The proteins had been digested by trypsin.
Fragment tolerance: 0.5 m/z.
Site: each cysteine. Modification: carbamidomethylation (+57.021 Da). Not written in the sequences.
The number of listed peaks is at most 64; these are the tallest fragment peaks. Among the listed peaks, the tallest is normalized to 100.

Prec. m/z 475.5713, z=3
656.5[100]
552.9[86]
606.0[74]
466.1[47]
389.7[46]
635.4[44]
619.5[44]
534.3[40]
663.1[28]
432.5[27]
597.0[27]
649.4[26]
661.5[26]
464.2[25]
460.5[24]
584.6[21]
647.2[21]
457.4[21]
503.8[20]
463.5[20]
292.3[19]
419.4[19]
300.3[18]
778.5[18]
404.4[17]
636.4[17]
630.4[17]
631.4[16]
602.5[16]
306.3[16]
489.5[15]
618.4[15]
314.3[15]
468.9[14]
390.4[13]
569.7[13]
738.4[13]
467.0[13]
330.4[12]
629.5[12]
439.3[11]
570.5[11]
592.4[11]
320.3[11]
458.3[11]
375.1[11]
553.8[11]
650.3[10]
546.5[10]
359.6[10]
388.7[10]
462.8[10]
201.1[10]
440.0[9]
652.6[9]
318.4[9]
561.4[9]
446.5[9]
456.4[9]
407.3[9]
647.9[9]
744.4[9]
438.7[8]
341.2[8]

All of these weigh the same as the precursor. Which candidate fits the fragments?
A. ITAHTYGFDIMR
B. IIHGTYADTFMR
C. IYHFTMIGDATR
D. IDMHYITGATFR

Answer: A

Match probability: 99%
Interpreted peaks: 306.3 [y2] | 419.4 [y3] | 534.3 [y4] | 738.4 [y6] | 606.0 [y10²⁺] | 656.5 [y11²⁺] | 744.4 [b7] | 446.5 [b8²⁺] | 503.8 [b9²⁺]